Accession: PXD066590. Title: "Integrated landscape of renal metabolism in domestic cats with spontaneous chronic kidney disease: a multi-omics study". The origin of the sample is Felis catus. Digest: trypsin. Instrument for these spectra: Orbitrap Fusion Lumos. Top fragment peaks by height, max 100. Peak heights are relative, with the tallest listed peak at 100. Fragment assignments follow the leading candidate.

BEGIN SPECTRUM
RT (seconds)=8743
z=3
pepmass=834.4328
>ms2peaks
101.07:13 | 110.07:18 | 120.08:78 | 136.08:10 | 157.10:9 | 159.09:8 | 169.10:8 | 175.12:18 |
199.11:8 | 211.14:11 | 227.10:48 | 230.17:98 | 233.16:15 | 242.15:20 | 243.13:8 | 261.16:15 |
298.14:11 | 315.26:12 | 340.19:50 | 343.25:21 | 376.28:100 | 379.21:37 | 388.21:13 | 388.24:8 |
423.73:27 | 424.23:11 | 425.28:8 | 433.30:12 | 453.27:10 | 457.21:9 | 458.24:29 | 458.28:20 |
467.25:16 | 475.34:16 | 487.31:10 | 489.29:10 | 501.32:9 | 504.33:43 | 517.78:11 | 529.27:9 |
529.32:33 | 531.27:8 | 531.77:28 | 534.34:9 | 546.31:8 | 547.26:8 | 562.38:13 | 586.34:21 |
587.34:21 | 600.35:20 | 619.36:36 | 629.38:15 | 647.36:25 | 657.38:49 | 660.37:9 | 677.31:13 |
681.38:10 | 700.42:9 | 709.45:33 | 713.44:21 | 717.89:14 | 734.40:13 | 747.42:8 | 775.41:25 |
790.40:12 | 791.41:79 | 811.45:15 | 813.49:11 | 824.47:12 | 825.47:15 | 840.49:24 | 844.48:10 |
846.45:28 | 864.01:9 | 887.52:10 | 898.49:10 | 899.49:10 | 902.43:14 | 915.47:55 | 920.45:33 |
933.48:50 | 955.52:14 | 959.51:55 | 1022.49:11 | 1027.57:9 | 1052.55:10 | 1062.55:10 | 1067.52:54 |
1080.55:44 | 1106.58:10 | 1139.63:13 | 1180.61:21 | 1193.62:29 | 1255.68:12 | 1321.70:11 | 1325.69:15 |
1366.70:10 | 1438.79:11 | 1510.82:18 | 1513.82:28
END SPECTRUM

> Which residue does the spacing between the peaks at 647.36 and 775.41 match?
The gap comes to 128.05. The residue that fits is glutamine (Q), residue mass 128.06.

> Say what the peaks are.
376.28 -> y(1)+, 504.33 -> y(2)+, 619.36 -> y(3)+, 734.40 -> y(4)+, 791.41 -> y(5)+, 920.45 -> y(6)+, 1067.52 -> y(7)+, 1180.61 -> y(8)+, 388.24 -> b(2)+, 489.29 -> b(3)+, 546.31 -> b(4)+, 647.36 -> b(5)+, 775.41 -> b(6)+, 846.45 -> b(7)+, 933.48 -> b(8)+, 1080.55 -> b(9)+, 1321.70 -> b(11)+, 487.31 -> y(2)-NH3+, 902.43 -> y(6)-H2O+, 915.47 -> b(8)-H2O+, 1062.55 -> b(9)-H2O+, 747.42 -> a(6)+, 1052.55 -> a(9)+, 101.07 -> Q immonium, 120.08 -> F immonium, 230.17 -> whole tag

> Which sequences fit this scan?
(tmt)-GTTGTQASFLQLFEGDDQK(tmt)
Confidence in the match: 99%
Competing matches: none close

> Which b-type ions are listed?
b2, b3, b4, b5, b6, b7, b8, b9 and b11.